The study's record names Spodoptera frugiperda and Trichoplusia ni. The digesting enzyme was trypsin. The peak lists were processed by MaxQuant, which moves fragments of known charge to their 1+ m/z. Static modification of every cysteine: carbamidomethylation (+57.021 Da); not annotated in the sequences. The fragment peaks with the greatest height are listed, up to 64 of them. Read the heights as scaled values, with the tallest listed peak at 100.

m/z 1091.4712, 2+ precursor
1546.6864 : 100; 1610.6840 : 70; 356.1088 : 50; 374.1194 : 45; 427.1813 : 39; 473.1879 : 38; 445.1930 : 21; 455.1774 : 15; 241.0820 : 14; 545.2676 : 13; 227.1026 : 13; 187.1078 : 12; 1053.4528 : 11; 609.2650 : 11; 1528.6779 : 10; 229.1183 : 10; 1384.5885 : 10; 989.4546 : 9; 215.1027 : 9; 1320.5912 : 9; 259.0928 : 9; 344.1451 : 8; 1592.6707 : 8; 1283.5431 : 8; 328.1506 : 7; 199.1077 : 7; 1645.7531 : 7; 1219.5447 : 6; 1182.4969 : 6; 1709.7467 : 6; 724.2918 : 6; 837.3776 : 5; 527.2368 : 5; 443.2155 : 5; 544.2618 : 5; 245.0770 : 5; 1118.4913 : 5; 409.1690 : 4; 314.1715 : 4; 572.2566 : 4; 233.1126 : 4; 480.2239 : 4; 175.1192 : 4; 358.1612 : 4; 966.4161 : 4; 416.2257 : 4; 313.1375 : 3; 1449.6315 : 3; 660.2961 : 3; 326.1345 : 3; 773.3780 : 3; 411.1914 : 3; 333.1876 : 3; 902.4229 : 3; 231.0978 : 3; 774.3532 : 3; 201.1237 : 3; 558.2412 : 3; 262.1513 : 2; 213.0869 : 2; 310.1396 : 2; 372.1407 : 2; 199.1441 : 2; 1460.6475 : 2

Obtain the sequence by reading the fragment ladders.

The precursor is at m/z 1091.4712, its charge is 2+, and its neutral mass is 2180.928 Da.

From the C-terminus, the y series, with water plus one proton (19.018) as its origin:
y1 175.1192: +156.1014 = R
y2 262.1513: +87.0321 = S
y3 333.1876: +71.0363 = A
y4 480.2239: +147.0363 = M(+15.99)
y5 609.2650: +129.0411 = E
y6 724.2918: +115.0268 = D
y7 837.3776: +113.0858 = L/I
y8 966.4161: +129.0385 = E
y9 1053.4528: +87.0367 = S
y10 1182.4969: +129.0441 = E
y11 1283.5431: +101.0462 = T
y12 1384.5885: +101.0454 = T
y14 1610.6840: +226.0955 = a mass that would fit E + P
y15 1709.7467: +99.0627 = V
What remains between the final y ion and the whole peptide (MH+)? 472.19 = residues left unassigned

b series, N-terminal residue first, counted from a proton (1.007):
b2 259.0928: +258.0855 = tentatively E + E
b3 374.1194: +115.0266 = D
b4 473.1879: +99.0685 = V
b5 572.2566: +99.0687 = V

Putting the steps together: [258.0855 Da]DVV[226.0955 Da]TTESELDEM[+15.9949]ASR. This is not a full sequence. L stands for leucine or isoleucine, which have the same mass.

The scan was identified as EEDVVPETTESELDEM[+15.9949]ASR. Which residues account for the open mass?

The gap of 258.0855 is EE, calculated 258.085.
The gap of 226.0955 is PE, calculated 226.095.
Peptide mass: 2180.927 Da (calculated).

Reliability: near certain, 99%
Marked peaks: 175.12 -> y1, 187.11 -> int DV-CO, 199.11 -> int PE-CO, 199.14 -> int VV, 201.12 -> int LD-CO, 215.10 -> int DV, 227.10 -> int PE, 229.12 -> int LD, 231.10 -> a2, 241.08 -> b2-H2O, 245.08 -> int ED, 259.09 -> b2, 262.15 -> y2, 310.14 -> int PET-H2O, 314.17 -> int DVV, 326.13 -> int EDV-H2O, 328.15 -> int PET, 333.19 -> y3, 344.15 -> int EDV, 356.11 -> b3-H2O, 358.16 -> int ELD, 374.12 -> b3, 416.23 -> y4-CH4SO, 443.22 -> int EDVV, 445.19 -> a4, 455.18 -> b4-H2O, 473.19 -> b4, 480.22 -> y4, 544.26 -> a5, 545.27 -> y5-CH4SO, 558.24 -> int PETTE, 572.26 -> b5, 609.27 -> y5, 660.30 -> y6-CH4SO, 724.29 -> y6, 773.38 -> y7-CH4SO, 837.38 -> y7, 902.42 -> y8-CH4SO, 966.42 -> y8, 989.45 -> y9-CH4SO, 1053.45 -> y9, 1118.49 -> y10-CH4SO, 1182.50 -> y10, 1219.54 -> y11-CH4SO, 1283.54 -> y11, 1320.59 -> y12-CH4SO, 1384.59 -> y12, 1449.63 -> y13-CH4SO, 1546.69 -> y14-CH4SO, 1592.67 -> y14-H2O, 1610.68 -> y14, 1645.75 -> y15-CH4SO, 1709.75 -> y15